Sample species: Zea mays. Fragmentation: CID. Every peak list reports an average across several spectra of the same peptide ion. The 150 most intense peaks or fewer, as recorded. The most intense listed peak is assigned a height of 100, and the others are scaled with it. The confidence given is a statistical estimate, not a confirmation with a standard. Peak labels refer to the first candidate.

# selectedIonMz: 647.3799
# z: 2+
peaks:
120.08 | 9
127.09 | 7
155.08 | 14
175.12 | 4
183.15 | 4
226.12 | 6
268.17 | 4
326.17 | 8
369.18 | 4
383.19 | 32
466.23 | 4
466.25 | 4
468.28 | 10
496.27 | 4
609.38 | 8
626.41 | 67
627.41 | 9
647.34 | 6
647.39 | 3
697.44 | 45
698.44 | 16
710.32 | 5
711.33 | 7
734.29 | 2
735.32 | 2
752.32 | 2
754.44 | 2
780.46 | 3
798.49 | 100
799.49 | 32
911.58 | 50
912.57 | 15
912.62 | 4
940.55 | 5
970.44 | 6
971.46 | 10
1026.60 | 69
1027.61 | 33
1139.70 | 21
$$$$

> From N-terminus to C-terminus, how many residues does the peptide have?
It has 12 residues.

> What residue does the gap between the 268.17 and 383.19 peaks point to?
It works out to 115.02, which fits aspartate (D) (residue mass 115.03).

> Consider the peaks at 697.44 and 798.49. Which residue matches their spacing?
The difference is 101.05, which corresponds to threonine (T), residue mass 101.05.

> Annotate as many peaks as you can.
m/z 175.12: y1 +R
m/z 626.41: y5
m/z 697.44: y6 +A
m/z 798.49: y7 +T
m/z 911.58: y8 +L
m/z 1026.60: y9 +D
m/z 1139.70: y10 +L
m/z 155.08: b2 +GP
m/z 268.17: b3 +L
m/z 383.19: b4 +D
m/z 496.27: b5 +L
m/z 609.38: y5-NH3
m/z 780.46: y7-H2O
m/z 127.09: a2
m/z 468.28: a5
m/z 647.39: p²⁺
m/z 226.12: internal PQ
m/z 326.17: internal PLD
m/z 627.41: y5 13C
m/z 698.44: y6 13C
m/z 799.49: y7 13C
m/z 912.57: y8 13C
m/z 1027.61: y9 13C

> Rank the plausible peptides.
{"GPLDLTAPQLLR": 0.99}